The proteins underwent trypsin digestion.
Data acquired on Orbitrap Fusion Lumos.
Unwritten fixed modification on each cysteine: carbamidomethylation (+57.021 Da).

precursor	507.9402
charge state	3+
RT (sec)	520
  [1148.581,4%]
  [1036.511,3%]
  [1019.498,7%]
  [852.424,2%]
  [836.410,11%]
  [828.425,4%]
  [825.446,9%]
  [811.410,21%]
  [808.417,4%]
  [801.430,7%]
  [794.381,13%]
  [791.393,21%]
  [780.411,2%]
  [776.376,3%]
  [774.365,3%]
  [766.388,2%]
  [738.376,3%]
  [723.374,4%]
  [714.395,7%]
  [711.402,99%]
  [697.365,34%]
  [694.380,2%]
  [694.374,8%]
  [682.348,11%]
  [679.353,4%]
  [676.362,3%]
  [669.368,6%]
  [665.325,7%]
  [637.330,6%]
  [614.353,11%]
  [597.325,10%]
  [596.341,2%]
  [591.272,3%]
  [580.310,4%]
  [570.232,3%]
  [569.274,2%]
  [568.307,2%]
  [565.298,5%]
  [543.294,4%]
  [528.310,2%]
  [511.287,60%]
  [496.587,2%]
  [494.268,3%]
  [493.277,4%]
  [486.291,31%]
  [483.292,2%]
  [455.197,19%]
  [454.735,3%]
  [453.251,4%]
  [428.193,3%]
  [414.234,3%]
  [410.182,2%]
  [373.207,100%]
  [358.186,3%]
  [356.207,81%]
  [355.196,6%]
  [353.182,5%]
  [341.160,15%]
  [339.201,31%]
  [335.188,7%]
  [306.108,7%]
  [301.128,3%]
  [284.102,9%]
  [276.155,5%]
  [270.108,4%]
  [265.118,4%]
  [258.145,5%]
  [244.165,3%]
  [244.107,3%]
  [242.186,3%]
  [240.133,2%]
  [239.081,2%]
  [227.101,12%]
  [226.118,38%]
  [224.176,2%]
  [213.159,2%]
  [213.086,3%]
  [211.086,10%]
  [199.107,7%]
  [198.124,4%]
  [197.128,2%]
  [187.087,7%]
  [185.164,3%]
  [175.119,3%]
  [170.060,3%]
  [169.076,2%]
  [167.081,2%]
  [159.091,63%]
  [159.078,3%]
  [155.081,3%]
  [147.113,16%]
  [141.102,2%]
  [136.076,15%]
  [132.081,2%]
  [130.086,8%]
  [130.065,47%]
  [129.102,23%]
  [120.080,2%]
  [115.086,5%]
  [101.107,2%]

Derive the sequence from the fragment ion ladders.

At charge 3+, a precursor m/z of 507.9402 gives a neutral mass of 1520.799 Da.

From the C-terminus, the y series, with water plus one proton (19.018) as its origin:
y1 147.113: +128.095 = K
y2 276.155: +129.042 = E
y3 373.207: +97.052 = P
y4 486.291: +113.084 = L/I
y5 614.353: +128.062 = Q
y6 711.402: +97.049 = P
y7 825.446: +114.044 = N
Spacing between the final y ion and MH+: 696.36 = an unassigned stretch

Here is the b series, read from the N-terminus and starting from a proton (1.007):
b2 242.186: +241.179 = a mass that would fit K + L/I
b ion 511.287: +269.101 = an unassigned stretch
b ion 697.365: +186.078 = W
b ion 811.410: +114.045 = N
b ion 1036.511: +225.101 = a mass that would fit P + Q

Reading, N- to C-terminus: {241.179}{269.101}WNPQLPEK (unresolved stretches are given as masses). Mass does not tell L from I, so L stands for either.

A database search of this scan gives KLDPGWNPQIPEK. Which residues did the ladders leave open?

241.179 = KL (calculated 241.179)
269.101 = DPG (calculated 269.101)
The peptide's calculated mass is 1520.799 Da.

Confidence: 99%
Peaks accounted for: {"373.207": "y3", "711.402": "y6", "356.207": "y6^2", "159.091": "imm W", "511.287": "b5", "226.118": "PQ internal", "697.365": "b6", "339.201": "b3-H2O", "486.291": "y4", "129.102": "y1-H2O", "811.410": "b7", "147.113": "y1", "341.160": "PGW internal", "794.381": "b7-NH3", "227.101": "PE internal", "614.353": "y5", "597.325": "y5-NH3", "825.446": "y7", "130.086": "y1-NH3", "199.107": "PE-CO internal", "1019.498": "b9-NH3", "355.196": "y3-H2O", "669.368": "a6", "276.155": "y2", "258.145": "y2-H2O", "565.298": "PQIPE internal", "808.417": "y7-NH3", "493.277": "b5-H2O", "270.108": "DPG internal", "1148.581": "y10-NH3", "198.124": "PQ-CO internal", "679.353": "b6-H2O", "1036.511": "b9", "454.735": "b8^2", "244.107": "GW internal", "242.186": "b2", "155.081": "PG internal", "301.128": "WN internal", "213.086": "DP internal", "483.292": "a5", "224.176": "b2-H2O", "694.380": "y6-NH3", "101.107": "a1", "596.341": "y5-H2O"}